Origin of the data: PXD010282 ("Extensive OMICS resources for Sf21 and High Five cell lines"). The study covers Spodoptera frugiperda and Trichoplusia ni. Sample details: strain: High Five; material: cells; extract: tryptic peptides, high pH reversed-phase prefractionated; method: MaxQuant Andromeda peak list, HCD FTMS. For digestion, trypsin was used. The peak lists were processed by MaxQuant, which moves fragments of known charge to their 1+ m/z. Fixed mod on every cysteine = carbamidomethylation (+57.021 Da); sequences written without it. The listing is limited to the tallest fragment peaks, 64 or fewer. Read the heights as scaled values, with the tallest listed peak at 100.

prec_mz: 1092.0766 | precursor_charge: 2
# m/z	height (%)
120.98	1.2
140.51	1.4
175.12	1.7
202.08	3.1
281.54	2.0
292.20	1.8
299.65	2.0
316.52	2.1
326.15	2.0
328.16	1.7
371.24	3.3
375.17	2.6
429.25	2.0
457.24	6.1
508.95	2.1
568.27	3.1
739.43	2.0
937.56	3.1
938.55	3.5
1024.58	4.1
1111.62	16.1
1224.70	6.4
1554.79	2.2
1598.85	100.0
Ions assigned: 175.12 = y1, 326.15 = b4-H2O, 371.24 = y3, 375.17 = PNY internal, 429.25 = a5, 457.24 = b5, 568.27 = b6-NH3, 937.56 = y9, 1024.58 = y10, 1111.62 = y11, 1224.70 = y12, 1598.85 = y15
Candidate sequences:
- AASNLQPNYLSSPTPVATPVR (90%)
Theoretical neutral mass: 2182.1382 Da
Matched intensity: 86%
Cleavages seen: 8 of 20
Measured neutral mass: 2182.139 Da
Order taken from the database: A1-L5, P7-Y9, P13-T18, P19-V20